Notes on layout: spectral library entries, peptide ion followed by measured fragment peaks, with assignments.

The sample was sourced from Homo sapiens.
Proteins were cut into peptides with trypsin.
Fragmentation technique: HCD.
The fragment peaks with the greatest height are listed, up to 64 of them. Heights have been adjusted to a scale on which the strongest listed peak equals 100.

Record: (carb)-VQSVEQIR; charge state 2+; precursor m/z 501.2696
-----
- [731.403,100%] = y6
- [545.303,54%] = y4
- [644.371,27%] = y5
- [777.352,24%]
- [859.461,24%] = y7
- [421.228,23%] = y7-H2O++
- [175.119,23%] = y1
- [199.180,19%]
- [842.435,18%] = y7-NH3
- [416.260,17%] = y3
- [303.177,15%]
- [340.161,15%] = b3-H2O
- [394.893,14%]
- [143.081,11%] = b1
- [228.134,11%]
- [646.312,11%]
- [201.123,10%] = int(VE-CO)
- [120.081,10%]
- [288.202,9%] = y2
- [393.891,9%]
- [227.175,9%]
- [271.139,9%] = b2
- [129.102,8%]
- [198.087,8%]
- [395.887,8%]
- [172.071,8%]
- [297.155,8%]
- [527.291,7%] = y4-H2O
- [841.452,7%] = y7-H2O
- [147.113,7%]
- [229.118,7%] = int(VE)
- [727.400,6%]
- [211.107,6%] = int(VE-H2O)
- [130.086,5%]
- [533.229,5%]
- [136.075,5%]
- [412.223,5%]
- [258.108,5%] = int(EQ)
- [158.092,5%] = y1-NH3
- [274.186,4%]
- [890.440,4%]
- [271.176,4%] = y2-NH3
- [528.279,4%] = y4-NH3
- [418.204,4%]
- [258.144,4%]
- [146.038,4%]
- [240.097,3%] = int(EQ-H2O)
- [217.136,3%]
- [713.392,3%] = y6-H2O
- [280.128,3%]
- [824.422,3%]
- [245.129,3%]
- [187.107,3%] = int(SV)
- [215.139,3%]
- [714.384,3%] = y6-NH3
- [159.112,3%] = int(SV-CO)
- [323.133,3%]
- [458.837,3%]
- [254.113,3%] = b2-NH3
- [399.236,3%] = y3-NH3
- [199.071,3%]
- [444.208,3%] = int(QSVE)
- [252.134,3%]
- [459.832,3%]
-----
ID confidence: secure, 99%